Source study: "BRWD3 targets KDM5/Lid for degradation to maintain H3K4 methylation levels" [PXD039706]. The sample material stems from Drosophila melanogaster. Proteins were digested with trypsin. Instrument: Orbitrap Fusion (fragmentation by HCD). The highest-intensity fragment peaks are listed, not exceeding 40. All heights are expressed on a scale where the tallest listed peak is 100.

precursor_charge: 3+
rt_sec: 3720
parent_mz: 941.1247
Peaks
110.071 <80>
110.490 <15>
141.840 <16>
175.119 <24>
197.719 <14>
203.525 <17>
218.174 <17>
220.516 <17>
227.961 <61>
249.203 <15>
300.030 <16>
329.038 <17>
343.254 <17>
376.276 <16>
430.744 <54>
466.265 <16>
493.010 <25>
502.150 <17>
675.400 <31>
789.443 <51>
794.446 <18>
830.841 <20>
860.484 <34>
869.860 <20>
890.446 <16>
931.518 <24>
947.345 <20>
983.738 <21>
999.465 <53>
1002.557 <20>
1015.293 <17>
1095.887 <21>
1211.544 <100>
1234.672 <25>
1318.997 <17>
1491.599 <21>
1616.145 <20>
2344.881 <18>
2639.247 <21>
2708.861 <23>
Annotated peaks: 175.119 -> y1 +R, 999.465 -> y8, 1211.544 -> y10 +PD, 343.254 -> b1 +[+229.1629]-I, 675.400 -> b4 +NAF, 789.443 -> b5 +N, 860.484 -> b6 +A, 931.518 -> b7 +A, 1002.557 -> b8 +A, 110.071 -> imm(H)
Top hit: [+229.1629]-INAFNAAASQQHQPDYFNNNTAR
Confidence in the match: highly likely
Modifications: a TMT 6/10/11-plex tag on the N-terminus
Chemical formula: C119[13C]4H182N37[15N]O39
Calculated mass: 2820.3531 Da
Precursor mass error: -0.3 ppm
Matched intensity: 41%
Cleavages seen: 9 of 22
Source protein: Karst, isoform E (kst, A8JNJ6)
Residues whose order the peaks leave open: N2-F4, S9-Q13, P14-D15, Y16-A22